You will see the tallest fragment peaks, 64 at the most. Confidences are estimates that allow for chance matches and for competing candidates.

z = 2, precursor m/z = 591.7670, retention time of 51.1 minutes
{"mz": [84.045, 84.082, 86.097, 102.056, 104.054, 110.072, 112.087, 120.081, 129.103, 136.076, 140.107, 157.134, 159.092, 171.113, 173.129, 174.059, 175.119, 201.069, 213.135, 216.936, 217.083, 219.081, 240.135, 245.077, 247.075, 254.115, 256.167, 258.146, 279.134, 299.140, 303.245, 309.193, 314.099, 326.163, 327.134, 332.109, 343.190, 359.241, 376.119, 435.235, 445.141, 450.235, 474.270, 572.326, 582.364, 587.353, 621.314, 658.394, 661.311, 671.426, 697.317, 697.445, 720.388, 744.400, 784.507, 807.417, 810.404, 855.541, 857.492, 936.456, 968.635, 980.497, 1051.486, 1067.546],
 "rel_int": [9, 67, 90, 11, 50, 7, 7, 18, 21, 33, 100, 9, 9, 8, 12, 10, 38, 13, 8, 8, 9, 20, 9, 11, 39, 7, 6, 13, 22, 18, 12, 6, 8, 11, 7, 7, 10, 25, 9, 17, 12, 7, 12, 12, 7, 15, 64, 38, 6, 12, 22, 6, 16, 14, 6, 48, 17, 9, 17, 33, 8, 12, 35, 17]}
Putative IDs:
- MDESVWRPY (99%)
PTMs: none | Formula: C53H75N13O16S | Bond coverage: 7 of 8 | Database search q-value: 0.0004 | Species: Homo sapiens | Order taken from the database: P8-Y9
Annotation: {"279.134": "y2", "435.235": "y3", "621.314": "y4", "720.388": "y5", "807.417": "y6", "936.456": "y7", "1051.486": "y8", "247.075": "b2", "376.119": "b3", "445.141": "b4-18", "219.081": "a2", "314.099": "internal DES-18", "332.109": "internal DES", "84.045": "Imm-E-18", "102.056": "Imm-E", "104.054": "Imm-M", "112.087": "Imm-R-17", "136.076": "Imm-Y", "159.092": "Imm-W"}

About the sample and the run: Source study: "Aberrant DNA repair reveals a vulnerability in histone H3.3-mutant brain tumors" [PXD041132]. Material from Homo sapiens was analysed. Conditions of this sample: strain: U2OS; material: cells (histone gel bands from total extract). Protein cleavage by trypsin. Spectra were acquired by HCD fragmentation; the instrument was Q Exactive HF.